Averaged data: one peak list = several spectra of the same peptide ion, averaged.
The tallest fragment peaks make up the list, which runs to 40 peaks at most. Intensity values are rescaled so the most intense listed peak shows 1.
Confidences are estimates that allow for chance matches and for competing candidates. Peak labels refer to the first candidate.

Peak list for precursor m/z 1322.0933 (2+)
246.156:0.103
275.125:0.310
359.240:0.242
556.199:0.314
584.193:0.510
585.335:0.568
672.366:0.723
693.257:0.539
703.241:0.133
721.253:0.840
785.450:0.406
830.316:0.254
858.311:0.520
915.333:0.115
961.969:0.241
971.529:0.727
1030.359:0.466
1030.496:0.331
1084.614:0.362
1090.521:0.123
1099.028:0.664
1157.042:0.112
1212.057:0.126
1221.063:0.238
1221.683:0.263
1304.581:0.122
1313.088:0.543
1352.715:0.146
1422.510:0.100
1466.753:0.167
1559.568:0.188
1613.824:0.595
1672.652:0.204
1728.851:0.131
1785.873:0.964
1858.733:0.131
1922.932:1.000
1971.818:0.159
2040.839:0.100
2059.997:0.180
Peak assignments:
246.156	y(2)
275.125	internal HH
359.240	y(3)
556.199	a(5)
584.193	b(5)
585.335	y(5)
672.366	y(6)
693.257	a(6)
703.241	b(6)-H2O
721.253	b(6)
785.450	y(7)
830.316	a(7)
858.311	b(7)
915.333	b(8)
961.969	y(16)++
971.529	y(8)
1030.359	b(9)
1030.496	y(17)++
1084.614	y(9)
1090.521	y(18)-NH3++
1099.028	y(18)++
1212.057	y(20)-H2O++
1221.063	y(20)++
1221.683	y(10)
1313.088	p-H2O++
1352.715	y(11)
1422.510	b(12)
1466.753	y(12)
1559.568	b(13)
1613.824	y(13)
1672.652	b(14)
1728.851	y(14)
1785.873	y(15)
1858.733	b(15)
1922.932	y(16)
1971.818	b(16)
2040.839	b(17)-H2O
2059.997	y(17)
What it could be:
1) SDEDHHHGDFNMHLWLSPEIAR, near certain
Modifications: none; Share of listed intensity explained: 98%; Source protein: High-affinity zinc uptake system protein ZnuA (znuA, P39172); Residues: 131-152; Order not shown by the fragments: S1-D2, E3-D4, P18-E19, A21-R22

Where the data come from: Derived from Escherichia coli. Fragmentation mode: HCD.